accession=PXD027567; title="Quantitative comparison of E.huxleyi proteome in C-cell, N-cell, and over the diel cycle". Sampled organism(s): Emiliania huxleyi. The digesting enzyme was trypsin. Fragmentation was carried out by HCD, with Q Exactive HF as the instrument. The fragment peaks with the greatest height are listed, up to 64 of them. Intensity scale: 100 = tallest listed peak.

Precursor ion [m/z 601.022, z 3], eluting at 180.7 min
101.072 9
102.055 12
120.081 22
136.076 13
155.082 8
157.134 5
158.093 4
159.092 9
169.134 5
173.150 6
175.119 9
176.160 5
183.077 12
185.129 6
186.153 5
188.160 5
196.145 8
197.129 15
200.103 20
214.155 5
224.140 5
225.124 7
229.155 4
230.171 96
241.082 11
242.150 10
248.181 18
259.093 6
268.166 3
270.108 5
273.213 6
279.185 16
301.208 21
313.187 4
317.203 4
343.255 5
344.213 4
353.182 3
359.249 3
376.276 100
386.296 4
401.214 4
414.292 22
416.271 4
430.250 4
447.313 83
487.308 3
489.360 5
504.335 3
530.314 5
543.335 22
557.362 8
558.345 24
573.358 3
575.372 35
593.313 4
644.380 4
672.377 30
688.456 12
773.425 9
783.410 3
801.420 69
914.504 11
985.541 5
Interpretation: (+229.16)-AIEEEIAQLQAK(+229.16) [0.99]
Modified residues: a TMT 6/10/11-plex tag on the N-terminus and a TMT 6/10/11-plex tag on K12
Matched intensity: 73%
Backbone bonds with an ion: 11 of 11
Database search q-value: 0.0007
Neutral mass: 1800.044 Da
Matched peaks:
ion	m/z
y(1)	376.276
y(2)	447.313
y(3)	575.372
y(4)	688.456
b(1)	301.208
b(2)	414.292
b(3)	543.335
b(4)	672.377
b(5)	801.420
b(6)	914.504
b(7)	985.541
y(1)-NH3	359.249
y(3)-H2O	557.362
y(3)-NH3	558.345
b(5)-H2O	783.410
a(1)	273.213
a(2)	386.296
a(4)	644.380
a(5)	773.425
IA-CO internal	157.134
IA internal	185.129
AQ internal	200.103
QL-CO internal	214.155
EE-H2O internal	241.082
QL internal	242.150
EE internal	259.093
IAQ internal	313.187
imm. Q	101.072
imm. E	102.055
whole tag	230.171